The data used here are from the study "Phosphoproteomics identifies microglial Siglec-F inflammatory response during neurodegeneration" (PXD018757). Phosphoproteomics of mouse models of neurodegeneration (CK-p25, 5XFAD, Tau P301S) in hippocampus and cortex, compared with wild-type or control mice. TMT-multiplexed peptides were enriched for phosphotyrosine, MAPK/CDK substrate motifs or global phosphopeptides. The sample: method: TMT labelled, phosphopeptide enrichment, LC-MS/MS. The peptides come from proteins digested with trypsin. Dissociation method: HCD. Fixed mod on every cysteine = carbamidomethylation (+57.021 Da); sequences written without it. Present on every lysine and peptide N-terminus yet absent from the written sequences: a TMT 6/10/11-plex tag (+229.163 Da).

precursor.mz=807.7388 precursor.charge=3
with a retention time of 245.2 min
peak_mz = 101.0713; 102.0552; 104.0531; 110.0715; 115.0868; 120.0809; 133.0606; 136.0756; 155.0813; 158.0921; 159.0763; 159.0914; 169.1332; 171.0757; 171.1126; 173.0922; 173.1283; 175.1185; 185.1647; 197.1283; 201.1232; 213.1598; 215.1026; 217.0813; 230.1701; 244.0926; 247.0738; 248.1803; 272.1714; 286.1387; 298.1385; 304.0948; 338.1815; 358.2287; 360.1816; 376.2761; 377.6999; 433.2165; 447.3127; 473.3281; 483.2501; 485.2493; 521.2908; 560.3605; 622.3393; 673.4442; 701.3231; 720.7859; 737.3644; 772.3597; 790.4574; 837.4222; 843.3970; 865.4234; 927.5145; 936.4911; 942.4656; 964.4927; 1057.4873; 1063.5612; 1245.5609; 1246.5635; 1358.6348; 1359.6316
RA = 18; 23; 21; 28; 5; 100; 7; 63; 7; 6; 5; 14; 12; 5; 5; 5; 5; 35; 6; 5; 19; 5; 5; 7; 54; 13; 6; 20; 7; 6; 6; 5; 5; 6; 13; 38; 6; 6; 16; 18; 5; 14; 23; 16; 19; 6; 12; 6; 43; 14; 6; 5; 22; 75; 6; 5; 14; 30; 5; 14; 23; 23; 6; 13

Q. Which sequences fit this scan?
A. AGYTDQVVIGMDVAASEFYR
Estimated probability: 99%
Competing matches: nothing close

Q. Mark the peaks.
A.
101.0713: Imm-Q
102.0552: Imm-E
104.0531: Imm-M
120.0809: Imm-F
136.0756: Imm-Y
158.0921: y1-17
159.0763: AS internal
171.1126: IG internal
175.1185: y1
185.1647: VI-28 internal
213.1598: VI internal
215.1026: DV internal
217.0813: TD internal
230.1701: cleaved tag
244.0926: DQ internal
247.0738: MD internal
286.1387: DVA internal
304.0948: GMD internal
338.1815: y2
358.2287: b2
485.2493: y3
521.2908: b3
622.3393: b4
701.3231: y5
737.3644: b5
772.3597: y6
843.3970: y7
865.4234: b6
936.4911: a7
942.4656: y8
964.4927: b7
1057.4873: y9
1063.5612: b8
1245.5609: y11
1246.5635: y11 13C
1358.6348: y12

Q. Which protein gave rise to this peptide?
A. Alpha-enolase (Eno1, P17182), residues 234 to 253.

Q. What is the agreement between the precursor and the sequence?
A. Expected m/z 807.7368; deviation +2.5 ppm.

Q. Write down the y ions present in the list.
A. y1, y2, y3, y5, y6, y7, y8, y9, y11 and y12.